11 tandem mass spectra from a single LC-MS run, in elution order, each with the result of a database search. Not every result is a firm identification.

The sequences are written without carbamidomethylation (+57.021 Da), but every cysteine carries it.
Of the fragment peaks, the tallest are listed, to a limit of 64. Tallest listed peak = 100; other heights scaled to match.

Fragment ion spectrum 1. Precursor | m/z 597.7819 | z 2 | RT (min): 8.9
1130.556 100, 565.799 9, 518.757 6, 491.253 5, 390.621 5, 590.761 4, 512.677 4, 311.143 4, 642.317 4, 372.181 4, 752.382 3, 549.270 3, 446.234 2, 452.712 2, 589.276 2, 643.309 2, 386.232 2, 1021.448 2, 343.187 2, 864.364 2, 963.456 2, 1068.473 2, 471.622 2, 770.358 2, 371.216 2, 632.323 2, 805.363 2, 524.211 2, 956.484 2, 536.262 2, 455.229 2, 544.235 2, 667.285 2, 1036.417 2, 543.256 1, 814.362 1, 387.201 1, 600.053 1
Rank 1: none found
Precursor neutral mass: 1193.549 Da

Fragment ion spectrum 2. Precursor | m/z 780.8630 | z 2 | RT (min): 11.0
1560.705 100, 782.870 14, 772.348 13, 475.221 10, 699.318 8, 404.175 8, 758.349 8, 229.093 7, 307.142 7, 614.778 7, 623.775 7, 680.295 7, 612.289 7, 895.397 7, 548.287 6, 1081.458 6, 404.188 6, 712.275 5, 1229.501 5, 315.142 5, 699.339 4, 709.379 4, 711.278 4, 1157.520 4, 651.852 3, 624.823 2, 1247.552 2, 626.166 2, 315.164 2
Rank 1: none found
Precursor neutral mass: 1559.711 Da

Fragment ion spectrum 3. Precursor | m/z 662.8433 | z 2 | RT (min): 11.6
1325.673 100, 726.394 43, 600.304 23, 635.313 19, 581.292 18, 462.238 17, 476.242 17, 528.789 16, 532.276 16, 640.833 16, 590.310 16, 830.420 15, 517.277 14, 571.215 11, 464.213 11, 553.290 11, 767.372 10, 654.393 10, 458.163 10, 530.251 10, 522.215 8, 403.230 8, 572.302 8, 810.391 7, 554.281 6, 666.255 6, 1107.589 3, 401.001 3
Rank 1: FAAATHPAPAQSR
Confidence in the match: likely
Precursor neutral mass: 1323.672 Da
Peak annotations: 462.238 is b5, 532.276 is b11^2, 581.292 is b6-H2O, 726.394 is y7, 767.372 is b8

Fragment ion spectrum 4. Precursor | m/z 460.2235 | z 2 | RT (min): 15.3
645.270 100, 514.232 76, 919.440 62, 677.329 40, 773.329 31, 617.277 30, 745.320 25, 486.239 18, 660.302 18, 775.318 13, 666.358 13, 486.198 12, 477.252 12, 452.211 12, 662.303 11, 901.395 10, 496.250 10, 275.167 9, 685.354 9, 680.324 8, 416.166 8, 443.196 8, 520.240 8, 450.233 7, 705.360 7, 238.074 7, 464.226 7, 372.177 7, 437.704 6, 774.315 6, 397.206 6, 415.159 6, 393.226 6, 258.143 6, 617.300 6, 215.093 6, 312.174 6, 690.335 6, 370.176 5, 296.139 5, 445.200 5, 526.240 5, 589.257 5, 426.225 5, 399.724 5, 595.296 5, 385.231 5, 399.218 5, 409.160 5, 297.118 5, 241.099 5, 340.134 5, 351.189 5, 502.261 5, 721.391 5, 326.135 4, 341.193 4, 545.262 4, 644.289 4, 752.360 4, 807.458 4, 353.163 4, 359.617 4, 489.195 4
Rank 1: none found
Precursor neutral mass: 918.432 Da

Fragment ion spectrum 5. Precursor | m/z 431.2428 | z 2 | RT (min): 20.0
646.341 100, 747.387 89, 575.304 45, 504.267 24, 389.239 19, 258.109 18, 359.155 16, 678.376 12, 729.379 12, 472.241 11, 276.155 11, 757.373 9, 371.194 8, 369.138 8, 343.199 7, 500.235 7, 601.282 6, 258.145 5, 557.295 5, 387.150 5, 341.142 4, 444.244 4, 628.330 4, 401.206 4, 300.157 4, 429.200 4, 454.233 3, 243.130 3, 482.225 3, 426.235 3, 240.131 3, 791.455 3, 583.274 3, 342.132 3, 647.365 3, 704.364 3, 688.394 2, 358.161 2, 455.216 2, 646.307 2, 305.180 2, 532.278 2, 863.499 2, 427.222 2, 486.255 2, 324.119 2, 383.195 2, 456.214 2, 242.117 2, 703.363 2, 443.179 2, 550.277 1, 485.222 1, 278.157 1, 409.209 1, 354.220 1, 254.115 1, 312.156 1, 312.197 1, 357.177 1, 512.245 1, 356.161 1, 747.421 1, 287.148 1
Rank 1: no confident match
Precursor neutral mass: 860.471 Da
Several fragments fit a peptide of similar m/z: LTAADLEK (2+), giving 276.155 is y2, 389.239 is y3, 472.241 is b5, 504.267 is y4, 575.304 is y5, 646.341 is y6, 747.387 is y7

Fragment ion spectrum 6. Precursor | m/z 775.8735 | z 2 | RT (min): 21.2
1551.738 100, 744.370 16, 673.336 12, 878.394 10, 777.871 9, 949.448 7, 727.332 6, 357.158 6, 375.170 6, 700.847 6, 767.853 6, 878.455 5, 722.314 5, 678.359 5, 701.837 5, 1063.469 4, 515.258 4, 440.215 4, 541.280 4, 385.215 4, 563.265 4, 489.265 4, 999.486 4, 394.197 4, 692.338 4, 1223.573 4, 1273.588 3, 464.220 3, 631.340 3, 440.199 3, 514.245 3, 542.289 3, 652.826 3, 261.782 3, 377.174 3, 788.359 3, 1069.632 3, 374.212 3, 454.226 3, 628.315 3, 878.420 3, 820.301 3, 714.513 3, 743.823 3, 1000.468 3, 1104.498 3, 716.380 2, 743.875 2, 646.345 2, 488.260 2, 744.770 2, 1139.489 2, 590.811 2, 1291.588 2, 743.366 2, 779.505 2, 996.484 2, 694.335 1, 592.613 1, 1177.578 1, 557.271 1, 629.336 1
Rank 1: MKDLNAADVEAAM[Oxidation]R
Confidence in the match: confident
Modified residues: oxidation on M13; Matched intensity: 28%; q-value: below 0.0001; Source protein: Large ribosomal subunit protein uL11 (rplK, Q57CP4); Protein positions: 114-127; Precursor neutral mass: 1549.732 Da
Peak annotations: 357.158 is b3-H2O, 375.170 is b3, 464.220 is y4, 488.260 is b4, 673.336 is b6, 692.338 is y6, 701.837 is y13-NH3^2, 727.332 is b7-NH3, 743.366 is y7-CH4SO, 744.370 is b7, 878.394 is y8, 949.448 is y9, 999.486 is y10-CH4SO, 1063.469 is y10, 1273.588 is y12-H2O, 1291.588 is y12

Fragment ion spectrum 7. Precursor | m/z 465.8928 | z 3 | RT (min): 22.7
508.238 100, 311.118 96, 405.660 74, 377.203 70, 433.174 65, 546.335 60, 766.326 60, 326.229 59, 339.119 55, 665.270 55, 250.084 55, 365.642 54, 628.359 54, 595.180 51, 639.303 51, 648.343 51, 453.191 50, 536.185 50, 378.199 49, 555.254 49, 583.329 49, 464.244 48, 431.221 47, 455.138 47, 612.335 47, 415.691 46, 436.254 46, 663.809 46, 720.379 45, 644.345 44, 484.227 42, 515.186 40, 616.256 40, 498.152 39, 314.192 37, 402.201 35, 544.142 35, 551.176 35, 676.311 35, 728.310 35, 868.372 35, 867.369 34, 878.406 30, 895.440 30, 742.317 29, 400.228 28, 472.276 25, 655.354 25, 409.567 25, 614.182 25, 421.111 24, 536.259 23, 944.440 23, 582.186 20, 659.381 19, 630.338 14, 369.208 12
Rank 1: ATDKITEEMMAR
Confidence in the match: probable
Modified residues: none; Matched intensity: 15%; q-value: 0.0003; Source protein: DNA-directed RNA polymerase subunit beta' (rpoC, Q57CP9); Protein positions: 689-700; Precursor neutral mass: 1394.657 Da
Peak annotations: 377.203 is y3, 508.238 is y4, 612.335 is b6-H2O, 630.338 is b6, 766.326 is y6, 867.369 is y7, 868.372 is y7 isotope

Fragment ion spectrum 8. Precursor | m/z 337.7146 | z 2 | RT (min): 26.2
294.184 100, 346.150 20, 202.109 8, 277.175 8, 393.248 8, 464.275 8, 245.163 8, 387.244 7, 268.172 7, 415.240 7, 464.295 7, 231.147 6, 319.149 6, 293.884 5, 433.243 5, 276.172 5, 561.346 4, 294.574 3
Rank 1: no reliable match
Precursor neutral mass: 673.415 Da

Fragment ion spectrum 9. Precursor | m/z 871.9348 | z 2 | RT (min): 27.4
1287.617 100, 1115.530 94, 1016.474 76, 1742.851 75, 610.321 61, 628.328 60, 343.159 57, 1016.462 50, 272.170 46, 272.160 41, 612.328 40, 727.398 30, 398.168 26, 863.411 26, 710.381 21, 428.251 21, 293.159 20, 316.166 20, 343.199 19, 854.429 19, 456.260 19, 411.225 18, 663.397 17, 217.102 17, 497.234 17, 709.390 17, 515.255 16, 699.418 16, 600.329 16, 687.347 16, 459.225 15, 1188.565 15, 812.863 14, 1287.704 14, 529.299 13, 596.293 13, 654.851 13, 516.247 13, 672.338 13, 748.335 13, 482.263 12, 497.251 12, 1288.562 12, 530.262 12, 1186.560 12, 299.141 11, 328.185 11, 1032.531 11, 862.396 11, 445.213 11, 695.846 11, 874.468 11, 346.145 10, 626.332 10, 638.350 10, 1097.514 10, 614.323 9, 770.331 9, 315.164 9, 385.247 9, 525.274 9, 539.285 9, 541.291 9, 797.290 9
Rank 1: not identified
Precursor neutral mass: 1741.855 Da
Several fragments fit a peptide of similar m/z: AGDVITAVNGETVQDPR (2+), giving 272.170 is y2, 343.159 is b4, 515.255 is y4, 614.323 is y5, 628.328 is b7, 727.398 is b8

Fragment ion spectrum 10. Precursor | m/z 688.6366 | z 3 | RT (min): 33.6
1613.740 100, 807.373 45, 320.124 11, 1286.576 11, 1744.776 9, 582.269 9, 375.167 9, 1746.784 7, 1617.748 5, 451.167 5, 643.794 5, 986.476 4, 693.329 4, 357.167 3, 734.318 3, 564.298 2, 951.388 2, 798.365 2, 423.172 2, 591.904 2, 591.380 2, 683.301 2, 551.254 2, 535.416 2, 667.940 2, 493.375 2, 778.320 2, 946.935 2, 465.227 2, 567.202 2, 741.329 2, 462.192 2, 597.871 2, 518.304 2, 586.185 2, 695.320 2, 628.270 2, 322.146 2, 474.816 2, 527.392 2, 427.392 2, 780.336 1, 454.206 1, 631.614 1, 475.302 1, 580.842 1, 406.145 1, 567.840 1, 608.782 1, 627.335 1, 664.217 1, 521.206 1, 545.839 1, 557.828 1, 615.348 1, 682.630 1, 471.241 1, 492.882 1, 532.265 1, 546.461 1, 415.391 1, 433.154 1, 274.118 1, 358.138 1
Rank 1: GDFMPMVANDGPHYGDNVK
Confidence in the match: probable
Modified residues: none; Matched intensity: 70%; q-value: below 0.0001; Source protein: UPF0423 protein BruAb2_0820 (BruAb2_0820, Q577H1); Protein positions: 106-124; Precursor neutral mass: 2062.888 Da
Peak annotations: 320.124 is b3, 358.138 is int ANDG, 423.172 is a4, 433.154 is b4-H2O, 451.167 is b4, 465.227 is y8^2, 532.265 is y5, 551.254 is y10^2, 582.269 is y16^3, 643.794 is y12^2, 682.630 is precursor-H2O^3, 693.329 is y13^2, 778.320 is b7, 798.365 is y15-H2O^2, 807.373 is y15^2, 986.476 is y9, 1286.576 is y12, 1613.740 is y15, 1744.776 is y16

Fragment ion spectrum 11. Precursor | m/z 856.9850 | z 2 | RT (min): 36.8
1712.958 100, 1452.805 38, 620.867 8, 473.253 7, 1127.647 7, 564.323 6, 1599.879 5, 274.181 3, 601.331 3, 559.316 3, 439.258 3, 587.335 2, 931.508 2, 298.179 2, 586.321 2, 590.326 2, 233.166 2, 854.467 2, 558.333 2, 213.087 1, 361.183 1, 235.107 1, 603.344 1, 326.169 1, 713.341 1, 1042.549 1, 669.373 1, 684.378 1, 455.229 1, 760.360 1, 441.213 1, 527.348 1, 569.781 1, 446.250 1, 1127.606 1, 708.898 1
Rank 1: no confident match
Precursor neutral mass: 1711.955 Da

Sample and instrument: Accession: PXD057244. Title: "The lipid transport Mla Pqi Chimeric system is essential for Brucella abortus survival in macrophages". The origin of the sample is Brucella abortus. Conditions of this sample: material: cell lysate; extract: Strep-tag affinity pull-down of MpcA (MagStrep XT beads). For digestion, trypsin was used. MS used: timsTOF Pro.